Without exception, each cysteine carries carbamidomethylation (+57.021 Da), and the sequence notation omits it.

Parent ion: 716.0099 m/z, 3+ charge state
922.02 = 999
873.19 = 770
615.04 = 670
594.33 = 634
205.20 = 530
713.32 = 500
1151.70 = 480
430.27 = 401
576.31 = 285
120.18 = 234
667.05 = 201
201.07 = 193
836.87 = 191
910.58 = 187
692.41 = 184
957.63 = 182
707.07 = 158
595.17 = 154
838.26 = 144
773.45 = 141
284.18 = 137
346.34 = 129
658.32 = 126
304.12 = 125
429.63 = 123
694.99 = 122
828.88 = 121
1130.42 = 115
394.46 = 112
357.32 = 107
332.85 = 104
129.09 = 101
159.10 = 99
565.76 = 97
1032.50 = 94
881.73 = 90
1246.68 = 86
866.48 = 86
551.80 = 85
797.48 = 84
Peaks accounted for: 430.27 is y3 +PWK, 713.32 is y6 +PGE, 357.32 is y6^2+, 957.63 is y8 +PF, 1151.70 is y10 +PP, 576.31 is y10^2+, 667.05 is y11^2+ +T[Phospho], 773.45 is y13^2+ +GR, 838.26 is y14^2+ +E, 922.02 is y16^2+ +PA, 615.04 is y16^3+, 205.20 is b2 +FG, 304.12 is b3 +V, 658.32 is b7, 129.09 is y1-18, 828.88 is y14-18^2+, 797.48 is b8-17, 873.19 is y16-98^2+ or y15^2+, 120.18 is imm F, 159.10 is imm W
Best hit: FGVPAEGRT[Phospho]PPPFPGEPWK
P(correct): 99%
Modifications: phosphorylation on T9; Formula: C99H141N24O28P; Precursor mass error: -0.3 ppm; Matched intensity: 67%

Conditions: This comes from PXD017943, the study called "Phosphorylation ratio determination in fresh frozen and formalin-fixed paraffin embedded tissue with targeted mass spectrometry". The sample was sourced from Homo sapiens. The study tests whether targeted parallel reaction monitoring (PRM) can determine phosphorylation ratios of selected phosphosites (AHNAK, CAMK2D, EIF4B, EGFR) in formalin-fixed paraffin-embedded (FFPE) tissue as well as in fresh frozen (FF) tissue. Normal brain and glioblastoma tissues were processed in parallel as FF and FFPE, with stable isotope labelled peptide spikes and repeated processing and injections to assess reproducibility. Instrument | Orbitrap Fusion Lumos. Fragment tolerance: 0.5 m/z.